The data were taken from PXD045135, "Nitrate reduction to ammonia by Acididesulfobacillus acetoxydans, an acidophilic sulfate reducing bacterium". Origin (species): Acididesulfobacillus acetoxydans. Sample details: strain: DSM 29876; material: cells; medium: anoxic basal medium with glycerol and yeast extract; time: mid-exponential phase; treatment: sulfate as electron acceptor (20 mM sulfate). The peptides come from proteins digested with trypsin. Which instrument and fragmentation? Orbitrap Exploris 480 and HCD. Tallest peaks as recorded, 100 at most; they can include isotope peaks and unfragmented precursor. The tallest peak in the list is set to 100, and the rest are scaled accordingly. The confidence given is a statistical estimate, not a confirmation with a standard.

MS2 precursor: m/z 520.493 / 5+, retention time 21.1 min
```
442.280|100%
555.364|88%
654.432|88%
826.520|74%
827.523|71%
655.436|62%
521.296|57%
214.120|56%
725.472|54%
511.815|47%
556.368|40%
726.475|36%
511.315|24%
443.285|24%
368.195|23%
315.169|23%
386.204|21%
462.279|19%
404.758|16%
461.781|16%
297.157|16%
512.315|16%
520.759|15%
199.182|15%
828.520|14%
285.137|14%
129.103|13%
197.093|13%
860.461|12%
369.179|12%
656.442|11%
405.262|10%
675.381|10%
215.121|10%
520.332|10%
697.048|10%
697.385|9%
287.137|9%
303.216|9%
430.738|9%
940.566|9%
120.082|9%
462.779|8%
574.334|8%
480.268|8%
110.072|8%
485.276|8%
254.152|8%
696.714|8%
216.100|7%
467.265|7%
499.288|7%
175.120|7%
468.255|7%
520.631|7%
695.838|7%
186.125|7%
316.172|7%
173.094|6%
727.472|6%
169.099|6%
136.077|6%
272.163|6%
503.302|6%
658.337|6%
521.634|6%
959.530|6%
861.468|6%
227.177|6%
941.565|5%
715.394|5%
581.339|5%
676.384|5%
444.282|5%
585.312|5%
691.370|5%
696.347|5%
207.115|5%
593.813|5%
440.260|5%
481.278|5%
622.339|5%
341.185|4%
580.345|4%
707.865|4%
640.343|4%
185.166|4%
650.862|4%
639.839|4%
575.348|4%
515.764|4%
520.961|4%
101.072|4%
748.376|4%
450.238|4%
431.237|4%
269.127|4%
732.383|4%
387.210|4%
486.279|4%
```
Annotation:
175.120 → y1
303.216 → y2
574.334 → y5
675.381 → y6
860.461 → y8
430.738 → y8^2+
959.530 → y9
480.268 → y9^2+
622.339 → y12^2+
650.862 → y13^2+
732.383 → y14^2+
696.714 → y20^3+
227.177 → b2
585.312 → y11-NH3^2+
199.182 → a2
101.072 → Imm-Q
110.072 → Imm-H
120.082 → Imm-F
136.077 → Imm-Y
431.237 → y8^2+ M+1
676.384 → y6 M+1
697.048 → y20^3+ M+1
697.385 → y20^3+ M+2
861.468 → y8 M+1
Hits:
1. LLFHPQTGKLYGGQVVGQTGVDKR - 90%
Elemental formula: C117H188N34O33; Theoretical neutral mass: 2597.4078 Da; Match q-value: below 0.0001; Organism: Acididesulfobacillus acetoxydans; Neutral mass: 2597.429 Da; Order not shown by the fragments: F3-H4, P5-L10, G13-V15, G17-Q18, G20-D22
Looks chimeric with: VNTAVLPLGR/2 at m/z 520.32, with b2 214.120, b3 315.169, b4 386.204, y4 442.280, b5 485.276, y5 555.364, y6 654.432, y7 725.472, y8 826.520, y9 940.566